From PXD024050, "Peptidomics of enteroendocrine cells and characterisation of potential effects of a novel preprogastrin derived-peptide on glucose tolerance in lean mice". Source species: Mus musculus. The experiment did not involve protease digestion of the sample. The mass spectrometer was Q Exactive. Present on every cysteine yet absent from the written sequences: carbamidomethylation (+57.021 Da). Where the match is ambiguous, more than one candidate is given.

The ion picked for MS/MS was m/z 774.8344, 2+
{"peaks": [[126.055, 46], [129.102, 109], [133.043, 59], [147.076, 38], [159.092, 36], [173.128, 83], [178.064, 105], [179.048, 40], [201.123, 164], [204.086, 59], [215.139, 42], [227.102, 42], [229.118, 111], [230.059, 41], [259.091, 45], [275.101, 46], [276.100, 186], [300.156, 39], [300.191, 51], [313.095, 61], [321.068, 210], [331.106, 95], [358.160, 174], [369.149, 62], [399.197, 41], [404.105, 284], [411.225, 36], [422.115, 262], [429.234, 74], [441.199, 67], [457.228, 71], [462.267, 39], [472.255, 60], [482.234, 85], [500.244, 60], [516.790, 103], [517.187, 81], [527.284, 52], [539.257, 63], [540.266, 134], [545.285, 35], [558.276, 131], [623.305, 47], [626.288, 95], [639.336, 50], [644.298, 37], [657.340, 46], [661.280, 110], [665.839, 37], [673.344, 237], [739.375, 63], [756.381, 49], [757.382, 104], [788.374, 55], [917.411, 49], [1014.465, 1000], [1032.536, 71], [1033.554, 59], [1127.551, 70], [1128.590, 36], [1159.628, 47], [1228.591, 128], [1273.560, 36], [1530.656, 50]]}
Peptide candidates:
- CCTLPEDQRLPC: 99%
Explained intensity: 49%
Cleavages seen: 9 of 11
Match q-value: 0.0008
Protein match: Albumin (Alb, P07724)
Protein positions: 461-472
Peaks accounted for:
179.048	y1+
276.100	y2+
545.285	y4+
673.344	y5+
788.374	y6+
917.411	y7+
1014.465	y8+
1127.551	y9+
1228.591	y10+
321.068	b2+
422.115	b3+
1273.560	b10+
404.105	b3-H2O+
517.187	b4-H2O+
133.043	a1+
215.139	internal-TL
227.102	internal-PE
626.288	internal-PEDQR
739.375	internal-PEDQRL